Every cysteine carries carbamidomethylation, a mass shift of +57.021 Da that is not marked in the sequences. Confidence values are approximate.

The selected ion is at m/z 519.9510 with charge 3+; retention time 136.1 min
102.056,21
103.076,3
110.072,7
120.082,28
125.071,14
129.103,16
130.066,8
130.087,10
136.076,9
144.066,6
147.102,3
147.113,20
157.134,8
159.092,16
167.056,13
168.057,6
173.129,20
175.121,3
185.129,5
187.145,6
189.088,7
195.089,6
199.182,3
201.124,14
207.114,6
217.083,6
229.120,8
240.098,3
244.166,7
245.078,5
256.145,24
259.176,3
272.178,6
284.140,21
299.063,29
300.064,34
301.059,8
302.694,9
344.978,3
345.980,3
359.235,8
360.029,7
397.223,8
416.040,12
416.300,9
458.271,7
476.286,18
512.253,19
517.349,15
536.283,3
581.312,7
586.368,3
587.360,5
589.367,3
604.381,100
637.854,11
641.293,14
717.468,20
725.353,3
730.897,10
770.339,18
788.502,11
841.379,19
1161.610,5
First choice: PWLDEEAISTLRK (very strong)
Modified residues: none
Formula: C70H112N18O22
Precursor error: +7.3 ppm
Explained intensity: 66%
Protein: Cyclic GMP-AMP phosphodiesterase SMPDL3A (SMPDL3A, Q92484)
Residues: 177-189
Protein's organism: Homo sapiens
Stretches of unproven order: L11-R12
Assigned peaks: Imm-E at 102.056, y1-H2O+ at 129.103, y1-NH3+ at 130.087, y1+ at 147.113, internal-AI-CO at 157.134, Imm-W at 159.092, internal-IS-CO at 173.129, internal-AI at 185.129, internal-ST at 189.088, internal-IS at 201.124, internal-DE-CO at 217.083, internal-LD at 229.120, internal-DE at 245.078, a2+ at 256.145, y4++ at 259.176, b2+ at 284.140, y5++ at 302.694, y6++ at 359.235, b3+ at 397.223, y3+ at 416.300, internal-STLR at 458.271, b4+ at 512.253, y4+ at 517.349, y10++ at 581.312, y5-H2O+ at 586.368, y5-NH3+ at 587.360, y5+ at 604.381, y11++ at 637.854, b5+ at 641.293, y6+ at 717.468, y12++ at 730.897, b6+ at 770.339, y7+ at 788.502, b7+ at 841.379, y10+ at 1161.610

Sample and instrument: Sample species: Homo sapiens. Recorded for this sample: method: Q Exactive, LC-MS/MS. Cleaved with trypsin. Fragmentation was carried out by HCD.